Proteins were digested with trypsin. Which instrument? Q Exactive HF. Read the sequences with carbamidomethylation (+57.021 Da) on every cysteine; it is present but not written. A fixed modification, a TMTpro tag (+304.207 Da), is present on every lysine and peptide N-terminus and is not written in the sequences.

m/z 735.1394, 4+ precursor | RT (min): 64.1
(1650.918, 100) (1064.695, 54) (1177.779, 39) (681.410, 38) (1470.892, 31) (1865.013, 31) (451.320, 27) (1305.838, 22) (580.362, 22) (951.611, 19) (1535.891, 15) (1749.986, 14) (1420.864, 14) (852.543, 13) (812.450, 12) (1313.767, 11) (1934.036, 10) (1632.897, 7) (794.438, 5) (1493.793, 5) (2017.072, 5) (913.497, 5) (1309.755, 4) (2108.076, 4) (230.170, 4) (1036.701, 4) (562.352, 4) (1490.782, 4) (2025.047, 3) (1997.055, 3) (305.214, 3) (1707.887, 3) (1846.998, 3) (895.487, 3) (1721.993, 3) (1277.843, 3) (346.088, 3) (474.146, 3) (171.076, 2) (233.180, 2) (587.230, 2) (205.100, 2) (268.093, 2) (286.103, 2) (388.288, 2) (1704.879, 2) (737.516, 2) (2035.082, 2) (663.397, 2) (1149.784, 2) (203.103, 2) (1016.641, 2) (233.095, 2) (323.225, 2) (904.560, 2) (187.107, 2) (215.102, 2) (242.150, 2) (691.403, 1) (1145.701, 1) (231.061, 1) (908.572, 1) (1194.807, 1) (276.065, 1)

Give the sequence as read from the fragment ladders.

Precursor (4+) at m/z 735.1394: neutral mass 2936.528 Da.

For the y series, read from the C-terminus and start from water plus a proton (19.018):
y1 451.320: +432.302 = K(+304.21)
y2 580.362: +129.042 = E
y3 681.410: +101.048 = T
y4 812.450: +131.040 = M
y5 913.497: +101.047 = T
Going from the last y ion to the whole peptide (MH+): 2024.04 = an unresolved gap

b series, read from the N-terminus, beginning at a proton (1.007):
b1 737.516: +736.509 = K(+304.21) with the terminal +304.21
b2 852.543: +115.027 = D
b3 951.611: +99.068 = V
b4 1064.695: +113.084 = L/I
b5 1177.779: +113.084 = L/I
b6 1305.838: +128.059 = Q
b7 1420.864: +115.026 = D
b8 1535.891: +115.027 = D
b9 1650.918: +115.027 = D
b10 1749.986: +99.068 = V
b11 1865.013: +115.027 = D
b12 2025.047: +160.034 = C(+57.02)

The peptide in the match is KDVILQDDDVDCTMTEK, at 2936.529 Da by calculation. Telling L from I takes more than these masses.

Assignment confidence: almost certain
Peak identities:
187.107 → int(DV-CO)
205.100 → int(TM-CO)
215.102 → int(DV)
231.061 → int(DD)
233.095 → int(TM)
242.150 → int(LQ)
276.065 → int(DC)
305.214 → whole tag
346.088 → int(DDD)
451.320 → y1
474.146 → int(QDDD)
562.352 → y2-H2O
580.362 → y2
663.397 → y3-H2O
681.410 → y3
737.516 → b1
794.438 → y4-H2O
812.450 → y4
852.543 → b2
895.487 → y5-H2O
913.497 → y5
951.611 → b3
1036.701 → a4
1064.695 → b4
1149.784 → a5
1177.779 → b5
1277.843 → a6
1305.838 → b6
1420.864 → b7
1535.891 → b8
1632.897 → b9-H2O
1650.918 → b9
1721.993 → a10
1749.986 → b10
1846.998 → b11-H2O
1865.013 → b11
1997.055 → a12
2025.047 → b12
2108.076 → b13-H2O